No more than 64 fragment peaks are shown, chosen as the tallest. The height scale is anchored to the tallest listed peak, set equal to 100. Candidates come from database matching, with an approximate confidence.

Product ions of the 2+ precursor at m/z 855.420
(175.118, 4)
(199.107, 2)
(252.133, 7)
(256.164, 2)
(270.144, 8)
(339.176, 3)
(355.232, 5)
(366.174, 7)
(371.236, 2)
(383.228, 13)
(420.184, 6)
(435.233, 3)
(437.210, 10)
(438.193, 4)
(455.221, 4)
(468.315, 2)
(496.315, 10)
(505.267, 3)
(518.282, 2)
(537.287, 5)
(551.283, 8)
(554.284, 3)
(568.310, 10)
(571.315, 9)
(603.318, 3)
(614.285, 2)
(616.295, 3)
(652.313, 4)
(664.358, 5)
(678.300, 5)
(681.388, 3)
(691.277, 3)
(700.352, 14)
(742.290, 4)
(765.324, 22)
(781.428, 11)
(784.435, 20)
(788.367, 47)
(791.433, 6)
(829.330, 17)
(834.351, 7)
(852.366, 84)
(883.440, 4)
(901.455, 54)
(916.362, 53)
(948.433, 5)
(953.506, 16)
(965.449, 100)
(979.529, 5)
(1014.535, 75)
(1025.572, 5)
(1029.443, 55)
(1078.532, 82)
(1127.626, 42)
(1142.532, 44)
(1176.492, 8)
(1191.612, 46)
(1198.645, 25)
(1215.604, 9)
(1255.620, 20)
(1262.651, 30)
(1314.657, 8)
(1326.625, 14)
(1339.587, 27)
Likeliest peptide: ANPTALLLSSC[+57.0215]M[+15.9949]M[+15.9949]LR (prob. 0.99)
Theoretical neutral mass: 1708.8310 Da; Explained intensity: 57%; Bonds covered: 9 of 14; Protein: Isopropylmalate dehydrogenase-like domain-containing protein (PPAR00522_LOCUS17778, A0A7S0VFD1); Residues: 299-313; Observed mass: 1708.825 Da; Residues the ladder does not order: A1-T4, C11-M12, M13-L14
Fragment ions:
(175.118, 4) [y1]
(199.107, 2) [none]
(252.133, 7) [int. PTA-H2O]
(256.164, 2) [none]
(270.144, 8) [int. PTA]
(339.176, 3) [none]
(355.232, 5) [none]
(366.174, 7) [b4-H2O]
(371.236, 2) [y3-CH4SO]
(383.228, 13) [int. PTAL]
(420.184, 6) [none]
(435.233, 3) [y3]
(437.210, 10) [b5-H2O]
(438.193, 4) [b5-NH3]
(455.221, 4) [b5]
(468.315, 2) [none]
(496.315, 10) [none]
(505.267, 3) [none]
(518.282, 2) [none]
(537.287, 5) [none]
(551.283, 8) [b6-NH3]
(554.284, 3) [none]
(568.310, 10) [b6]
(571.315, 9) [none]
(603.318, 3) [none]
(614.285, 2) [none]
(616.295, 3) [none]
(652.313, 4) [none]
(664.358, 5) [b7-NH3]
(678.300, 5) [y5-CH4SO]
(681.388, 3) [b7]
(691.277, 3) [none]
(700.352, 14) [none]
(742.290, 4) [y5]
(765.324, 22) [none]
(781.428, 11) [none]
(784.435, 20) [none]
(788.367, 47) [none]
(791.433, 6) [none]
(829.330, 17) [y6]
(834.351, 7) [none]
(852.366, 84) [y7-CH4SO]
(883.440, 4) [none]
(901.455, 54) [none]
(916.362, 53) [y7]
(948.433, 5) [none]
(953.506, 16) [none]
(965.449, 100) [y8-CH4SO]
(979.529, 5) [none]
(1014.535, 75) [none]
(1025.572, 5) [none]
(1029.443, 55) [y8]
(1078.532, 82) [y9-CH4SO]
(1127.626, 42) [none]
(1142.532, 44) [y9]
(1176.492, 8) [none]
(1191.612, 46) [y10-CH4SO]
(1198.645, 25) [none]
(1215.604, 9) [none]
(1255.620, 20) [y10]
(1262.651, 30) [y11-CH4SO]
(1314.657, 8) [none]
(1326.625, 14) [y11]
(1339.587, 27) [none]

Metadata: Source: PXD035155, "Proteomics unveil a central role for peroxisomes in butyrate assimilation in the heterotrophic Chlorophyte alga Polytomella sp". Origin (species): Polytomella sp. SAG 198.80. Recorded for this sample: strain: SAG 198.80; material: cells; medium: HBP medium with butyrate (1 gC/L); time: exponential growth phase. The proteins had been digested by trypsin. The peptides were measured on Q Exactive HF.